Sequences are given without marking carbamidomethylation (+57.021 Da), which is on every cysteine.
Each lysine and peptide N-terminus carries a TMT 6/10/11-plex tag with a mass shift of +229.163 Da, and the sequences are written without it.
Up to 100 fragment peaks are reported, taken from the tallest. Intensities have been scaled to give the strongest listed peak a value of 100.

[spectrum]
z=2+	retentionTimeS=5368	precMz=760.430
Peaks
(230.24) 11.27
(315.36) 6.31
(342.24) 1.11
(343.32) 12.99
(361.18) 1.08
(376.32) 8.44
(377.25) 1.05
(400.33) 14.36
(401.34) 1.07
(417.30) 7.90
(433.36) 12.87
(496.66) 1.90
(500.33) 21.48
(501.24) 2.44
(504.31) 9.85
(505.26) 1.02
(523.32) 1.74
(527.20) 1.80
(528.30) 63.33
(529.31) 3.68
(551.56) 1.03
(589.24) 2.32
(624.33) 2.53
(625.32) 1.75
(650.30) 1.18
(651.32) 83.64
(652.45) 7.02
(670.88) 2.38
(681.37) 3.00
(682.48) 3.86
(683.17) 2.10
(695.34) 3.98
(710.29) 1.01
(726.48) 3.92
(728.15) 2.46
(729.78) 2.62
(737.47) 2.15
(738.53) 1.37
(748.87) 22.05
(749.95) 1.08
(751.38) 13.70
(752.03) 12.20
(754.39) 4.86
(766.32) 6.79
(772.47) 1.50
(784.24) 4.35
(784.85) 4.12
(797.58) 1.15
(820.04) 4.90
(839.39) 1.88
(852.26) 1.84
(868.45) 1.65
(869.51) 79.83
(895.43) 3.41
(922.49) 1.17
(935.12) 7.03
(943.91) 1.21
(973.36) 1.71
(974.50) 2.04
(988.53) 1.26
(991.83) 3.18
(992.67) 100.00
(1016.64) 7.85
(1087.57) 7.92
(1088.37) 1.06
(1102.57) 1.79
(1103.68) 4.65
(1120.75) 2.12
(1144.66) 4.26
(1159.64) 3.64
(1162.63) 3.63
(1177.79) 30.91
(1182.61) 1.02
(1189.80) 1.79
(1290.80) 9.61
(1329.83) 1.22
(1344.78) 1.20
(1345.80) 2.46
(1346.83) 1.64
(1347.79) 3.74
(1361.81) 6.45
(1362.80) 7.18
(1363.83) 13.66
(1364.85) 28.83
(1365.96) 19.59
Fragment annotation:
m/z 376.32: y1
m/z 433.36: y2
m/z 504.31: y3
m/z 651.32: y4
m/z 895.43: y6
m/z 992.67: y7
m/z 1120.75: y8
m/z 1177.79: y9
m/z 343.32: b1
m/z 400.33: b2
m/z 528.30: b3
m/z 754.39: b5
m/z 869.51: b6
m/z 1016.64: b7
m/z 1087.57: b8
m/z 1144.66: b9
m/z 974.50: y7-H2O
m/z 1103.68: y8-NH3
m/z 1159.64: y9-H2O
m/z 737.47: b5-NH3
m/z 315.36: a1
m/z 500.33: a3
m/z 726.48: a5
m/z 751.38: precursor-H2O++
m/z 377.25: y1 iso1
m/z 401.34: b2 iso1
m/z 505.26: y3 iso1
m/z 529.31: b3 iso1
m/z 652.45: y4 iso1
Interpretation: LGQPEDFAGK
Reliability: 0.99
Mods: only the fixed ones
Intensity explained: 68%
Bond coverage: 9 of 9
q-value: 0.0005
Taxon: Paratrimastix pyriformis
Precursor neutral mass: 1518.845 Da
Termini: one end was not made by the enzyme
Residues whose order the peaks leave open: none

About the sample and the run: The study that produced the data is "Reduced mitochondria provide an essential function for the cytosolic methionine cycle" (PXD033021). Taxon: Paratrimastix pyriformis. Recorded for this sample: material: cells; tmt channels: differential centrifugation subcellular fractions (LOPIT). The proteins had been digested by trypsin. Instrument and fragmentation method: Orbitrap Fusion, CID. Fragment m/z values are accurate only to about 0.5.